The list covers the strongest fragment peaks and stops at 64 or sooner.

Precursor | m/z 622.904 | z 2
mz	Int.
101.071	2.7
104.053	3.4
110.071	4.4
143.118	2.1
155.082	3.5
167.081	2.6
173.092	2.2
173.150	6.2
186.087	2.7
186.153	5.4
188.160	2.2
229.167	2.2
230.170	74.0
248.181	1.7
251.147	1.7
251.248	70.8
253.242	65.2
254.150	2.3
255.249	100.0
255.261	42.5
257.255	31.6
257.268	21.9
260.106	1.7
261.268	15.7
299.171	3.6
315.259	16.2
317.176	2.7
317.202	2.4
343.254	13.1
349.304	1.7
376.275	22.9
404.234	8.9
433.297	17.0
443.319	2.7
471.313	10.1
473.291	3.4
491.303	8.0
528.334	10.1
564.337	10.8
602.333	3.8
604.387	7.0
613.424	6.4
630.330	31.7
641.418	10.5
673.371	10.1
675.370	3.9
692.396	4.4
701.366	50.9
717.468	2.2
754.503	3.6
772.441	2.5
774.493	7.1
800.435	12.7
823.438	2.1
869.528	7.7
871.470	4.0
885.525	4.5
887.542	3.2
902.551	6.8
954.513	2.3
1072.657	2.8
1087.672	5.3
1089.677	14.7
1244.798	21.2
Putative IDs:
  [TMT6plex]-IQGLIDK[TMT6plex] | near certain
Monoisotopic mass: 1243.7906 Da | From protein: Fibrinogen alpha chain-like (A0A3Q2DFV0) | Species: Cyprinodon variegatus | Residues the ladder does not order: none
Labelled peaks: imm Q 101.07; intact tag 230.17; a_1 315.26; b_1 343.25; y_1 376.28; a_2 443.32; b_2 471.31; y_2-H2O 473.29; y_2 491.30; b_3 528.33; y_3 604.39; a_4 613.42; b_4 641.42; y_4 717.47; b_5 754.50; y_5 774.49; b_6 869.53; y_6-NH3 885.53; y_6 902.55; p 1244.80
Probably co-isolated: [TMT6plex]-SSPEAVATAMQMGK[TMT6plex] (3+), giving b_2 404.23; y_2 433.30; y_3 564.34; b_4 630.33; y_4 692.40; b_5 701.37; b_6 800.44; y_5 823.44; b_7 871.47

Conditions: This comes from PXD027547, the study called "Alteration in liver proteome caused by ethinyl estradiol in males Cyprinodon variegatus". Sample from Cyprinodon variegatus. Conditions of this sample: run type: fraction series; material: liver; sex: male; TMT mix: 5 ethinyl estradiol 100 ng/L pools and 5 solvent control (DMSO) pools; time: 7 days exposure. Protein cleavage by trypsin. Instrument | LTQ Orbitrap Elite.